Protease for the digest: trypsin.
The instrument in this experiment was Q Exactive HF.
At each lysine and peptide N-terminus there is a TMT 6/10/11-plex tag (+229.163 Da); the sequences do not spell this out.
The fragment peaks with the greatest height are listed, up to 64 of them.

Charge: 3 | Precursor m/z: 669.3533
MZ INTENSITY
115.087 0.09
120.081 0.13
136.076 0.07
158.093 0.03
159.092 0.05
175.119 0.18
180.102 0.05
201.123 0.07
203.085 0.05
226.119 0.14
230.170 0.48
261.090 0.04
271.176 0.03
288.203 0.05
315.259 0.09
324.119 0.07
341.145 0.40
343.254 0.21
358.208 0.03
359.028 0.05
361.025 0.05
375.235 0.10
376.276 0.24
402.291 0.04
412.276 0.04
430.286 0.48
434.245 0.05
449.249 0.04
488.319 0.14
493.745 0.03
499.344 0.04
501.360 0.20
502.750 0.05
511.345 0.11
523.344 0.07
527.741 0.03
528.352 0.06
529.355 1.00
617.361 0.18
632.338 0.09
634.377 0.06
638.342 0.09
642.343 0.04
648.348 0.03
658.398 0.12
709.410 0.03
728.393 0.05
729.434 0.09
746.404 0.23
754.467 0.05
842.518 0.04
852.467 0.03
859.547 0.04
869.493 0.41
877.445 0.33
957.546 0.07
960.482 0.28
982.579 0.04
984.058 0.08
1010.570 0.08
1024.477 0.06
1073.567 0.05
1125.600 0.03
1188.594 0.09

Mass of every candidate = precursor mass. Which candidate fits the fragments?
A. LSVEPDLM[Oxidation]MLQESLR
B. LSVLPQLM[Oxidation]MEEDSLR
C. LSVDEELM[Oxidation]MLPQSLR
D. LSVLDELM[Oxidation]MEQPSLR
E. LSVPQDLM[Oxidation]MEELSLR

It is E, LSVPQDLM[Oxidation]MEELSLR.

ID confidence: 98%
Annotation: b3 529.355 | cleaved tag 230.170 | b2 430.286 | b6 869.493 | internal-PQD 341.145 | y7 877.445 | y8-CH4SO 960.482 | y6 746.404 | b1 343.254 | a3 501.360 | y5 617.361 | y1 175.119 | internal-PQ 226.119 | y4 488.319 | b3-H2O 511.345 | y3 375.235 | y10-CH4SO 1188.594 | a1 315.259 | internal-LS 201.123 | y8 1024.477 | y6-H2O 728.393 | y9-CH4SO 1073.567 | b5 754.467 | y2 288.203 | b7 982.579 | internal-ME 261.090 | b2-H2O 412.276 | a2 402.291 | y1-NH3 158.093 | y3-NH3 358.208 | b6-NH3 852.467 | y2-NH3 271.176